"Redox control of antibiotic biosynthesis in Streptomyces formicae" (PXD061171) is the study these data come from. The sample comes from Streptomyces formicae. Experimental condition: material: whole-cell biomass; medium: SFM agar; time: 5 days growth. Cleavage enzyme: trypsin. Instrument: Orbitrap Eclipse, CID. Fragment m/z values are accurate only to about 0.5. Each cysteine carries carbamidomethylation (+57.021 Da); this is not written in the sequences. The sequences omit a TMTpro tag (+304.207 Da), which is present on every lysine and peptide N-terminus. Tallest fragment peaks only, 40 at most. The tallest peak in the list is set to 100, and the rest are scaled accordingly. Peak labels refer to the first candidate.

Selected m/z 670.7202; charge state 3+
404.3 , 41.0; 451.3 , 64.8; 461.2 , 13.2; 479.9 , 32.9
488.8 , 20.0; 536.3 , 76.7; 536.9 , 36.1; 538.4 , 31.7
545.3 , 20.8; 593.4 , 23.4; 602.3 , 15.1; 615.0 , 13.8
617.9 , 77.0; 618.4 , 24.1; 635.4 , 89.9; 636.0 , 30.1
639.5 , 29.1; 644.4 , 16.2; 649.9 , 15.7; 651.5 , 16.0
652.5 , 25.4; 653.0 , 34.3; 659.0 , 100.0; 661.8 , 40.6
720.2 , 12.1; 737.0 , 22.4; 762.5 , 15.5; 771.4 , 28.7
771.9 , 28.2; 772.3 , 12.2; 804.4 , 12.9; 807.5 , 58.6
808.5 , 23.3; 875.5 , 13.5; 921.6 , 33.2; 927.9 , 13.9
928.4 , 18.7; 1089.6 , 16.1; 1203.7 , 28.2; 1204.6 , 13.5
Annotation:
m/z 536.3: b9-H2O^2
m/z 451.3: y1
m/z 807.5: y5
m/z 404.3: y5^2
m/z 921.6: y6
m/z 479.9: b8-H2O^2
m/z 538.4: y2
m/z 639.5: y3
m/z 1203.7: b10
m/z 593.4: b10-H2O^2
m/z 808.5: y5 iso1
m/z 737.0: b13^2
m/z 545.3: b9^2
m/z 488.8: b8^2
m/z 644.4: y10-H2O^2
m/z 1089.6: b9
m/z 602.3: b10^2
m/z 875.5: b7
m/z 1204.6: b10 iso1
m/z 461.2: y6^2
m/z 804.4: b6
Putative peptide: TGANGVATLNPATSK
Probability correct: 0.99
Other candidates: none in contention
Calculated monoisotopic mass: 2009.1402 Da; Mass error: -0.7 ppm; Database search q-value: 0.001; Neutral mass: 2009.139 Da; Order taken from the database: T1-V6, P11-A12